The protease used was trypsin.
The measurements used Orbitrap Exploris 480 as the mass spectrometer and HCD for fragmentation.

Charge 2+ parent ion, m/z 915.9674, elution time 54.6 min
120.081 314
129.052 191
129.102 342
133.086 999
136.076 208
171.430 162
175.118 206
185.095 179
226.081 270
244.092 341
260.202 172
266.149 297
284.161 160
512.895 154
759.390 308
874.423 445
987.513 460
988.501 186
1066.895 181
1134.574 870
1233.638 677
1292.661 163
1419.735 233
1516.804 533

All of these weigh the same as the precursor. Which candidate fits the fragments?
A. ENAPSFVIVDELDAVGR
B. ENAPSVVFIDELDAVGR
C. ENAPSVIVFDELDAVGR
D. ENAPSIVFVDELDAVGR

B
Tally of matched b and y ions: 6 for A, 9 for B, 7 for C and 6 for D.

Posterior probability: 99%
Fragment ions: 120.081 immonium F, 175.118 y1, 226.081 b2-H2O, 244.092 b2, 266.149 internal PSV-H2O, 284.161 internal PSV, 759.390 y7, 874.423 y8, 987.513 y9, 1134.574 y10, 1233.638 y11, 1419.735 y13, 1516.804 y14